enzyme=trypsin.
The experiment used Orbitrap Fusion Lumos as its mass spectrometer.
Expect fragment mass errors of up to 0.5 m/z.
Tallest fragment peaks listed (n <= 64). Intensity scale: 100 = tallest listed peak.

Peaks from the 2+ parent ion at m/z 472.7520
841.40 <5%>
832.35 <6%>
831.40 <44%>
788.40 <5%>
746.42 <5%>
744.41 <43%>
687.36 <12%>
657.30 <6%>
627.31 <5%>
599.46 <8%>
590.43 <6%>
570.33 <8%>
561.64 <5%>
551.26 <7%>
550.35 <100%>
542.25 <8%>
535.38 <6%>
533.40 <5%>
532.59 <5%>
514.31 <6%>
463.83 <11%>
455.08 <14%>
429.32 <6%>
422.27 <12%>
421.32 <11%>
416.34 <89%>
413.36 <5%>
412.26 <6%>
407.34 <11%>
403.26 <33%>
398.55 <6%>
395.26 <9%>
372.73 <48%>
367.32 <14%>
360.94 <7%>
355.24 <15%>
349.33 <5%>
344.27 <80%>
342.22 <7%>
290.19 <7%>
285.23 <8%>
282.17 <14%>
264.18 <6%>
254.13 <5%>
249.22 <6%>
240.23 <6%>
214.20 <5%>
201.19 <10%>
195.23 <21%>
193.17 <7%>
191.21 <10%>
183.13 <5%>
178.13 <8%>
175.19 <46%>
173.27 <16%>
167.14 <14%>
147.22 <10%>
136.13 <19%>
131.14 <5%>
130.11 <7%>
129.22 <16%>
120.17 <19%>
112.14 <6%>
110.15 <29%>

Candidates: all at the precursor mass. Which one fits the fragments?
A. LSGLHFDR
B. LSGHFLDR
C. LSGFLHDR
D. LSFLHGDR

Candidate B: LSGHFLDR. Matched ions (b and y): 9 for A, 13 for B, 9 for C and 7 for D.

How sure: secure
Assignments: 110.15 -> imm. H, 120.17 -> imm. F, 173.27 -> a2, 175.19 -> y1, 183.13 -> b2-H2O, 201.19 -> b2, 240.23 -> b3-H2O, 290.19 -> y2, 344.27 -> y5²⁺, 372.73 -> y6²⁺, 395.26 -> b4, 403.26 -> y3, 407.34 -> y7-H2O²⁺, 416.34 -> y7²⁺, 463.83 -> precursor-H2O²⁺, 514.31 -> a5, 542.25 -> b5, 550.35 -> y4, 551.26 -> y4 isotope, 687.36 -> y5, 744.41 -> y6, 831.40 -> y7, 832.35 -> y7 isotope